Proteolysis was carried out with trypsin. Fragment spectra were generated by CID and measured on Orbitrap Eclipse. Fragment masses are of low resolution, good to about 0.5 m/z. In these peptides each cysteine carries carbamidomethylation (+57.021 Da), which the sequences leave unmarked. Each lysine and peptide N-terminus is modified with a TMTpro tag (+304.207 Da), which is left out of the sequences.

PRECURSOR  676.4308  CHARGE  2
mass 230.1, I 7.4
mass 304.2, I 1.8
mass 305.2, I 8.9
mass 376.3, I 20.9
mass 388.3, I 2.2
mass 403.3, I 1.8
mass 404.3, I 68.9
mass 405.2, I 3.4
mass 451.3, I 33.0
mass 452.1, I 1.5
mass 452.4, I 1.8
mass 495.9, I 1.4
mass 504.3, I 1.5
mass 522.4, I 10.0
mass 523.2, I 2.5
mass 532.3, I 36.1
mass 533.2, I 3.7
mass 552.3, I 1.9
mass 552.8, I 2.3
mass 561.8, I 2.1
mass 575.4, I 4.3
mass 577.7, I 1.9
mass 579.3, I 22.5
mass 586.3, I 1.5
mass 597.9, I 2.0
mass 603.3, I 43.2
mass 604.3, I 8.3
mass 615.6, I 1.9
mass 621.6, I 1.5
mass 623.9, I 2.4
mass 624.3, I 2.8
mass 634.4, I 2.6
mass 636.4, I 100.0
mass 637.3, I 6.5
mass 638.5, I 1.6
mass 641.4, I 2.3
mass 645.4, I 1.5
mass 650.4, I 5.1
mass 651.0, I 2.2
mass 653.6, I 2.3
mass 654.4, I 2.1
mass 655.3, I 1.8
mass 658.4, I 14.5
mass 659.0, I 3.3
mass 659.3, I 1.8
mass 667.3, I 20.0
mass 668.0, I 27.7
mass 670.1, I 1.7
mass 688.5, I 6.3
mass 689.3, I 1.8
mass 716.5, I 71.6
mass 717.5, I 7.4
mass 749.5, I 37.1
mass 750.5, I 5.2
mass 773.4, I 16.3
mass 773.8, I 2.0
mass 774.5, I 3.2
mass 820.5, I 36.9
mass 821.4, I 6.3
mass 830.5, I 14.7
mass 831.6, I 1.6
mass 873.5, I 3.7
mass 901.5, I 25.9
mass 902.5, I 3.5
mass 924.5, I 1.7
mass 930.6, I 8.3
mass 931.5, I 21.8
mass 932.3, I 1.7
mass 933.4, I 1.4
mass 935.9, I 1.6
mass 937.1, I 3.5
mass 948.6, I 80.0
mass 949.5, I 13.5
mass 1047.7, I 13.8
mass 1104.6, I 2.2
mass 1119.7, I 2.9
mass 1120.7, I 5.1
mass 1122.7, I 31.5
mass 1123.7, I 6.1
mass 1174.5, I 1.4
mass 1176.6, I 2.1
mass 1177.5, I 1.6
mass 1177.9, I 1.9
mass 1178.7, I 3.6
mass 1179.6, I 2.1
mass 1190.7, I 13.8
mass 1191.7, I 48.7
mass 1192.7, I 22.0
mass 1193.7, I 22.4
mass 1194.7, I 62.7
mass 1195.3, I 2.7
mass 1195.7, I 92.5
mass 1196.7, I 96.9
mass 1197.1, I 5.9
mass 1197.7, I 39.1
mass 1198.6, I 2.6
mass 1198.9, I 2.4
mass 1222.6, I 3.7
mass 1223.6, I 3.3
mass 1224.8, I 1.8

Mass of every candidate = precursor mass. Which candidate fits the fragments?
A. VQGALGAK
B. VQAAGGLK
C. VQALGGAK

C, i.e. VQALGGAK. Tally of matched b and y ions: 10 for A, 9 for B and 14 for C.

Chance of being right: 0.99
Interpreted peaks:
a1: 376.3
b1: 404.3
b1 isotope: 405.2
y1: 451.3
y2: 522.4
y2 isotope: 523.2
b2: 532.3
b2 isotope: 533.2
a3: 575.4
y3: 579.3
b3: 603.3
b3 isotope: 604.3
y4: 636.4
y4 isotope: 637.3
p-H2O^2: 667.3
a4: 688.5
b4: 716.5
b4 isotope: 717.5
y5: 749.5
y5 isotope: 750.5
b5: 773.4
y6: 820.5
y6 isotope: 821.4
b6: 830.5
b6 isotope: 831.6
b7: 901.5
b7 isotope: 902.5
y7-H2O: 930.6
y7-NH3: 931.5
y7-NH3 isotope: 932.3
y7: 948.6
y7 isotope: 949.5